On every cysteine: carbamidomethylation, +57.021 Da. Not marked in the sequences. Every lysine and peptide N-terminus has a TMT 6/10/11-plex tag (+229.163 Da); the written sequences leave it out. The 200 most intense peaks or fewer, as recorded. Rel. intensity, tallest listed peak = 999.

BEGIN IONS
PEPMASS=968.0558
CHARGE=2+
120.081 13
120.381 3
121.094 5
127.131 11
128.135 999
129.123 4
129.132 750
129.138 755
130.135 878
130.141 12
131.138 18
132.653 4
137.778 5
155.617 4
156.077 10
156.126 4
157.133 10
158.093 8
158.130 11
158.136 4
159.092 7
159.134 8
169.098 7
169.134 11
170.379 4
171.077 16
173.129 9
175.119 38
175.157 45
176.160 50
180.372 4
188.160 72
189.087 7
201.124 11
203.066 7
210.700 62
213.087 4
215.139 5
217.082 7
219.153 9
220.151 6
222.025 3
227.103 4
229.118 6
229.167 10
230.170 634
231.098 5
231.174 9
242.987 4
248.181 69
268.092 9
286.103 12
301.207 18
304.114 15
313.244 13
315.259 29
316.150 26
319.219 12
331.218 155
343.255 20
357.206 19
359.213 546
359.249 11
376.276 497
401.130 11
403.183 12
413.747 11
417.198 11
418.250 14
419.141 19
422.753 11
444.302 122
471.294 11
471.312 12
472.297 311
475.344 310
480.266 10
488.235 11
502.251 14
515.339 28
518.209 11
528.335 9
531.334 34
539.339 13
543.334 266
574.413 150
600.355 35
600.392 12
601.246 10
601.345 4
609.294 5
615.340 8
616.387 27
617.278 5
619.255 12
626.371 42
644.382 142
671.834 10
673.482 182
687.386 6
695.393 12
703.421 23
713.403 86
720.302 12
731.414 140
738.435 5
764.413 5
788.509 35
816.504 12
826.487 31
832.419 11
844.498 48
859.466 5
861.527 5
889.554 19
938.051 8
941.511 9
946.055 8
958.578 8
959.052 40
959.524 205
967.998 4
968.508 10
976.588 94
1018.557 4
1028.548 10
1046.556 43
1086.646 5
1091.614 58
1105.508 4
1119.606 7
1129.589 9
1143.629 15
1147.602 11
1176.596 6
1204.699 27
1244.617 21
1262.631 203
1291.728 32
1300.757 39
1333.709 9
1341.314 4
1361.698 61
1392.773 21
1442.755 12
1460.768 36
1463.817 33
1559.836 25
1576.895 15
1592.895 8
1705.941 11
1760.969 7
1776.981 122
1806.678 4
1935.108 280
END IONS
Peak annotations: 128.135 -> tag reporter; 130.135 -> tag reporter; 129.138 -> tag reporter; 129.132 -> tag reporter; 230.170 -> whole tag; 359.213 -> b1; 376.276 -> y1; 472.297 -> b2; 475.344 -> y2; 1935.108 -> parent; 543.334 -> b3; 959.524 -> b7; 1262.631 -> b10; 673.482 -> y4; 331.218 -> a1; 574.413 -> y3; 644.382 -> b4; 731.414 -> b5; 444.302 -> a2; 976.588 -> y7; 713.403 -> b5-H2O; 1361.698 -> b11; 1091.614 -> y8; 844.498 -> b6; 1046.556 -> b8; 626.371 -> b4-H2O; 959.052 -> parent-H2O(2+); 1460.768 -> b12; 788.509 -> y5; 1463.817 -> y12; 1291.728 -> y10; 826.487 -> b6-H2O; 515.339 -> a3; 1204.699 -> y9; 616.387 -> a4; 316.150 -> internal SLD; 1559.836 -> b13; 703.421 -> a5; 1244.617 -> b10-H2O; 1392.773 -> y11; 419.141 -> internal DSTD; 889.554 -> y6; 131.138 -> tag reporter; 171.077 -> internal TS-H2O; 1576.895 -> y13; 304.114 -> internal DST; 816.504 -> a6; 130.141 -> tag reporter; 286.103 -> internal DST-H2O; 403.183 -> internal SLDS; 1442.755 -> b12-H2O; 1147.602 -> b9; 359.249 -> y1-NH3; 201.124 -> internal SL; 417.198 -> internal TSLD; 127.131 -> tag reporter; 1028.548 -> b8-H2O; 1333.709 -> a11; 1129.589 -> b9-H2O; 231.174 -> whole tag M+1; 173.129 -> internal SL-CO; 941.511 -> b7-H2O; 958.578 -> y7-H2O; 217.082 -> internal TD; 203.066 -> internal DS; 1119.606 -> a9; 189.087 -> internal TS; 229.118 -> internal LD; 1018.557 -> a8
Best candidate: EIATSLDSTDVVVK
Conf.: 99%
Other contenders: none
Theoretical neutral mass: 1934.0978 Da; Precursor mass error: -0.4 ppm; Observed mass: 1934.097 Da; Stretches of unproven order: none

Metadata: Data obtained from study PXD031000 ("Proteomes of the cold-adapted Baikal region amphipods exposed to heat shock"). Experimental condition: organism: Eulimnogammarus verrucosus; material: whole body; mixed conditions: heat shock (24.6 °C, 24 h), control 6 °C before and after exposition, pooled reference. The digesting enzyme was trypsin. MS/MS acquired on Q Exactive. Where isotope peaks gave a fragment's charge, it was converted to its singly charged m/z.